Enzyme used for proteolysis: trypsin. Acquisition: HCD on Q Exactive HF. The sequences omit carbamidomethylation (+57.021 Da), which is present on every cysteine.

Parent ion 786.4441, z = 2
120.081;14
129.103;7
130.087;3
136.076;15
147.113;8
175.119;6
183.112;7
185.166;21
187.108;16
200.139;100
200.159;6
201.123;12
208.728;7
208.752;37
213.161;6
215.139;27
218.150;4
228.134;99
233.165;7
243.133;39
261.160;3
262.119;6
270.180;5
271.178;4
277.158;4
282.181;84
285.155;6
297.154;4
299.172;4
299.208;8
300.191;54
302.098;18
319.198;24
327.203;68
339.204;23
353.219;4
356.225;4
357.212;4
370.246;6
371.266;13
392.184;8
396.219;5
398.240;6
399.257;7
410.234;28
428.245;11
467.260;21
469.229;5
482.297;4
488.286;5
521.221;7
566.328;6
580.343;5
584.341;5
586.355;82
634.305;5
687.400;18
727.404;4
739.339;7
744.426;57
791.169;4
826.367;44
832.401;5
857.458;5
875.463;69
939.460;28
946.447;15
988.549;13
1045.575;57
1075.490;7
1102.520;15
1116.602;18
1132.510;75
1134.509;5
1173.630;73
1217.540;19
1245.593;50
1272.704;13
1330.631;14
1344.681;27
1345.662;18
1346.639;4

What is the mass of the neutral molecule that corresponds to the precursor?
Neutral mass = 2 × (m/z − 1.00728) = 1570.874 Da.

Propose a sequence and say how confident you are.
{"VSIVGAGIMGTPGITAK": "firm"}

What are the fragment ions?
200.139: y2-H2O
228.134: internal-VGA
282.181: b3-H2O
586.355: y6
1173.630: y13
875.463: y9
744.426: y8
1045.575: y11
300.191: b3
319.198: y3
1116.602: y12
687.400: y7
187.108: b2
1272.704: y14
988.549: y10
371.266: a4
201.123: y2-NH3
147.113: y1
129.103: y1-H2O
399.257: b4
285.155: internal-VGAG
566.328: b7-H2O
270.180: internal-IVG
584.341: b7
857.458: y9-H2O
299.172: internal-GAGI
727.404: y8-NH3
357.212: internal-SIVG
218.150: y2
130.087: y1-NH3

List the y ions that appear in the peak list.
y1, y2, y3, y6, y7, y8, y9, y10, y11, y12, y13 and y14.

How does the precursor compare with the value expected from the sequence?
The error is -1.0 ppm relative to the theoretical m/z of 786.4449.

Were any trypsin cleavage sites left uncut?
No missed sites.

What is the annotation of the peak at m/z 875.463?
The identity of the m/z 875.463 peak is y9: the last 9 residues (MGTPGITAK), charge 1+.